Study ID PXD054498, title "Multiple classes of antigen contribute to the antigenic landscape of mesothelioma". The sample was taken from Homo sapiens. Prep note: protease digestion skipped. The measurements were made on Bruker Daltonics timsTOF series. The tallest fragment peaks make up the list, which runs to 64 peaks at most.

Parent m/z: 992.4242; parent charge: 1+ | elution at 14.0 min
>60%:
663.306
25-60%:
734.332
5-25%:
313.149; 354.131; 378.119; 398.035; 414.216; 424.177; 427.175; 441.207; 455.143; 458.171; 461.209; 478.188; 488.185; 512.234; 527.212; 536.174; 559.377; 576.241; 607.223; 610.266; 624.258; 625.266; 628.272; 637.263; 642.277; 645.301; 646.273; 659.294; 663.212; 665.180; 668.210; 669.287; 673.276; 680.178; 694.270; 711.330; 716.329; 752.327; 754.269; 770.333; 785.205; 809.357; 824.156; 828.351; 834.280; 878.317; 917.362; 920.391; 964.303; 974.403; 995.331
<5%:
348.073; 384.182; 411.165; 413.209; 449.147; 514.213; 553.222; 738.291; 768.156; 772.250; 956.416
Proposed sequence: EEAPSQQGF (0.99)
Modified residues: none
Elemental formula: C42H61N11O17
Precursor error: -7.8 ppm
Organism: Homo sapiens
Measured neutral mass: 991.417 Da
Residues the ladder does not order: G8-F9
Marked peaks: y6 = 663.31 | y7 = 734.33 | b7-H2O = 752.33 | y6-NH3 = 646.27 | b8-H2O = 809.36 | precursor-H2O = 974.40 | b6-NH3 = 625.27 | b7 = 770.33 | y7-H2O = 716.33 | int(PSQQ) = 441.21 | int(PSQ) = 313.15 | y6-H2O = 645.30 | b6-H2O = 624.26 | b4 = 427.18 | y4-H2O = 461.21 | b6 = 642.28 | b5 = 514.21 | int(APSQ) = 384.18